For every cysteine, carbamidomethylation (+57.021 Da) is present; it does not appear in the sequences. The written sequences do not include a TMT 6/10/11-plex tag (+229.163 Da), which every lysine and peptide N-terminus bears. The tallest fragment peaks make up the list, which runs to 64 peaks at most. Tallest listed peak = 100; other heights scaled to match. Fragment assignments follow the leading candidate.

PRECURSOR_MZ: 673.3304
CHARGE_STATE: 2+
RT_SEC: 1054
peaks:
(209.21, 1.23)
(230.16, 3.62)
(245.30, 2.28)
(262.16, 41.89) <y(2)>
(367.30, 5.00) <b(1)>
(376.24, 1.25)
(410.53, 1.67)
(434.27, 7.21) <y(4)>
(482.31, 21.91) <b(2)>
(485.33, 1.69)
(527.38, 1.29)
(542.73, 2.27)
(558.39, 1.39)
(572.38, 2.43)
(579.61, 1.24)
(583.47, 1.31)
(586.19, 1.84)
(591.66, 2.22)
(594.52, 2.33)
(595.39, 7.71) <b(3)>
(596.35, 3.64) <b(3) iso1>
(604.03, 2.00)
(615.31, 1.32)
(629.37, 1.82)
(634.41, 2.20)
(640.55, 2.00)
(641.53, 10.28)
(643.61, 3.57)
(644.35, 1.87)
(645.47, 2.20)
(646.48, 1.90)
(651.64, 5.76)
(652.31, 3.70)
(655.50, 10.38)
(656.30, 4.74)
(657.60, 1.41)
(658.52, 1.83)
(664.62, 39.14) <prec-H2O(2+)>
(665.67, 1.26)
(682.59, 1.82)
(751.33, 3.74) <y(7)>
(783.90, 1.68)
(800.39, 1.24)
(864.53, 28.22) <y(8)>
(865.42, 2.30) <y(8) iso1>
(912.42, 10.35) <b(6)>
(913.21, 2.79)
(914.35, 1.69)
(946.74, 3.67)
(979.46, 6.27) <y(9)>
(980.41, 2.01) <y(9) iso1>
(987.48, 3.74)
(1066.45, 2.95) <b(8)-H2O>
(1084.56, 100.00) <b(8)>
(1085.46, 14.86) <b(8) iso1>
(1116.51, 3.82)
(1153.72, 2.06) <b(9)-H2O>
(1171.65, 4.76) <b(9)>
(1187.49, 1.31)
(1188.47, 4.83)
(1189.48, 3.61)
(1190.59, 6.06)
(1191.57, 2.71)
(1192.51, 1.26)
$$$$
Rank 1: HDLSTEGDSR, 0.99
Chemical formula: C51[13C]4H89N16[15N]O22
Monoisotopic mass: 1344.6473 Da
Error: -0.8 ppm
Intensity explained: 71%
Backbone bonds with an ion: 6 of 9
Protein's organism: Homo sapiens
Neutral mass: 1344.646 Da
Residues the ladder does not order: S4-E6, G7-D8

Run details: Source species: Homo sapiens. Digestion of the proteins employed trypsin. Acquisition: CID on Orbitrap Fusion Lumos. Low-resolution MS/MS; allow 0.5 m/z on fragment masses.